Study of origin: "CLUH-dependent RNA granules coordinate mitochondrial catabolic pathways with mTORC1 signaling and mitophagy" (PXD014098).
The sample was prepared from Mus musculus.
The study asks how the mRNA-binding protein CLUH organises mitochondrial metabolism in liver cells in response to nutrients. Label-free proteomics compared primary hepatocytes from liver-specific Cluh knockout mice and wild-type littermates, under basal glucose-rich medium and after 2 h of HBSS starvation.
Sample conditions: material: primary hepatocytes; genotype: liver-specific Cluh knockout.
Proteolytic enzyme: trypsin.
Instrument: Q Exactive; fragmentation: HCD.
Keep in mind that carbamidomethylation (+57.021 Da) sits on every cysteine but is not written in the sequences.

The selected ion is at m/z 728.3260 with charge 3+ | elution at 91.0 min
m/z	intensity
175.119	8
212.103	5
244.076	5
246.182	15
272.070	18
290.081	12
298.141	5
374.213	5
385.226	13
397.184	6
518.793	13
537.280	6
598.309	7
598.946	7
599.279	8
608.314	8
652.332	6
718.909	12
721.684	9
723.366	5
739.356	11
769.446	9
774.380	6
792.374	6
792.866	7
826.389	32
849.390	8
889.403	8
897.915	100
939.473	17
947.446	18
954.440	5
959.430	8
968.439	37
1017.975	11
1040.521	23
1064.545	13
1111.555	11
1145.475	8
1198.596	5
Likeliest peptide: ECVPNSNERYYGYTGAFR (90%)
Modified residues: only the fixed ones
Elemental formula: C95H135N27O31S
Calculated mass: 2181.9538 Da
Precursor mass error: +1.1 ppm
Intensity explained: 38%
Backbone bonds with an ion: 5 of 17
Neutral mass: 2181.956 Da
Order not shown by the fragments: E1-C2, S6-F17
Fragment annotation:
mz,ion
175.12,y1
272.07,b2-H2O
290.08,b2
598.95,y15 3+
599.28,y15 3+ M+1
792.37,y13 2+
849.39,y14 2+
889.40,y15-NH3 2+
897.92,y15 2+
947.45,y16 2+
Likely also present: AGAGSATLSMAYAGAR (2+), giving y4 374.21, y5 537.28, y6 608.31, y7 739.36, y8 826.39, y9 939.47, y10 1040.52, y11 1111.56, y12 1198.60